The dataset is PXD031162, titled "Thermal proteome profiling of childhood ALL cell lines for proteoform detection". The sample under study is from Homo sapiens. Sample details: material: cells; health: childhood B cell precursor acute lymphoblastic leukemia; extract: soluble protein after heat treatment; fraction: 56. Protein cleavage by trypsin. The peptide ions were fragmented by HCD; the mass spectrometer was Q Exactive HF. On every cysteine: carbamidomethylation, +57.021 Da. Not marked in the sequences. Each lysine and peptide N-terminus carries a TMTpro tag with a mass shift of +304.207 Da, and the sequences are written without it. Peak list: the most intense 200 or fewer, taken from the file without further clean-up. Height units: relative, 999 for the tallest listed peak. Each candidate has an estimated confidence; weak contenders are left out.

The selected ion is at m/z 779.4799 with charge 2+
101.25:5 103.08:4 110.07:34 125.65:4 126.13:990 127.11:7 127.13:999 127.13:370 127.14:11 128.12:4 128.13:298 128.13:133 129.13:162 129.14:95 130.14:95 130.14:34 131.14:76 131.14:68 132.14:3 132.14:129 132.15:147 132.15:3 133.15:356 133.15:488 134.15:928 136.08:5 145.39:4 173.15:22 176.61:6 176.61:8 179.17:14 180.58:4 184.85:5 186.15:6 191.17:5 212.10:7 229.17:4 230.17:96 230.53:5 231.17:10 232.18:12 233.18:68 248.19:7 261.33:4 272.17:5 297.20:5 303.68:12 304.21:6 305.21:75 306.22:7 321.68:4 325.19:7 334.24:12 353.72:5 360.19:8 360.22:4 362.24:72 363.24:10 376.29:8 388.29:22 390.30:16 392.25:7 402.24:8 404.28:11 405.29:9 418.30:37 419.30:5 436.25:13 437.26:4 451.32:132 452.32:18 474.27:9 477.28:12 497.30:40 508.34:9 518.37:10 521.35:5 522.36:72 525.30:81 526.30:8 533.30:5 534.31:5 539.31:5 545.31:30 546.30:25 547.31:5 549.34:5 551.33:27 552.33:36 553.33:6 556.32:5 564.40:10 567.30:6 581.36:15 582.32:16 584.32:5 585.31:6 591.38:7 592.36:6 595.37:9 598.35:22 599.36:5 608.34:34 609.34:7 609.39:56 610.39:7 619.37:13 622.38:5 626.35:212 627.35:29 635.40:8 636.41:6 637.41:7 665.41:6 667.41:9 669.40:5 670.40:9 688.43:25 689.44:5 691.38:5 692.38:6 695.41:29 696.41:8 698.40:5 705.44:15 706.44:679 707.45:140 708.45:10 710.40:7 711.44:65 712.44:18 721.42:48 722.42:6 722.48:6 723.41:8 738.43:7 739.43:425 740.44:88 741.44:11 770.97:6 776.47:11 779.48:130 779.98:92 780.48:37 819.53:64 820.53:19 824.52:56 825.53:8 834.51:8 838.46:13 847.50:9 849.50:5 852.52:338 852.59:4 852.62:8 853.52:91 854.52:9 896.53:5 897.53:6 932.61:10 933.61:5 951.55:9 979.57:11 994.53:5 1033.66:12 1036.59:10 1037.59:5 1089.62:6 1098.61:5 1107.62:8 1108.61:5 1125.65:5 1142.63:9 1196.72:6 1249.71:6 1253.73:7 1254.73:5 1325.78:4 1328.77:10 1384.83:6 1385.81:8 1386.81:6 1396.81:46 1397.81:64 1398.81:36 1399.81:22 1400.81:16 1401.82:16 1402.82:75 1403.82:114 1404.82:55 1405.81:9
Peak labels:
451.32: y1 +K
522.36: y2 +A
609.39: y3 +S
706.44: y4 +P
353.72: y4(2+)
819.53: y5 +I
932.61: y6 +L
1033.66: y7 +T
1196.72: y8 +Y
362.24: b1 +G
525.30: b2 +Y
626.35: b3 +T
739.43: b4 +L
852.52: b5 +I
1036.59: b7 +PS
591.38: y3-18
592.36: y3-17
688.43: y4-18
608.34: b3-18
721.42: b4-18
834.51: b5-18
1089.62: b8-18
334.24: a1
497.30: a2
598.35: a3
711.44: a4
824.52: a5
770.97: prec-17(2+)
779.48: prec(2+)
136.08: immonium Y
305.21: cleaved tag
126.13: reporter ion
127.13: reporter ion
127.13: reporter ion
127.14: reporter ion
128.13: reporter ion
128.13: reporter ion
129.13: reporter ion
129.14: reporter ion
130.14: reporter ion
130.14: reporter ion
131.14: reporter ion
131.14: reporter ion
132.14: reporter ion
132.14: reporter ion
132.15: reporter ion
132.15: reporter ion
133.15: reporter ion
133.15: reporter ion
134.15: reporter ion
306.22: cleaved tag iso1
363.24: b1 iso1
452.32: y1 iso1
526.30: b2 iso1
599.36: a3 iso1
609.34: b3-18 iso1
610.39: y3 iso1
627.35: b3 iso1
689.44: y4-18 iso1
707.45: y4 iso1
708.45: y4 iso2
712.44: a4 iso1
740.44: b4 iso1
741.44: b4 iso2
779.98: prec(2+) iso1
780.48: prec(2+) iso2
820.53: y5 iso1
825.53: a5 iso1
853.52: b5 iso1
854.52: b5 iso2
933.61: y6 iso1
1037.59: b7 iso1
Top hit: GYTLIPSAK
ID confidence: 0.99
Next best: nothing close
PTMs: only the fixed ones
Formula: C60[13C]14H122N12[15N]4O19
Precursor error: +1.9 ppm
Bond coverage: 8 of 8
Protein match: Rap guanine nucleotide exchange factor 6 (RAPGEF6, Q8TEU7)
Observed mass: 1556.945 Da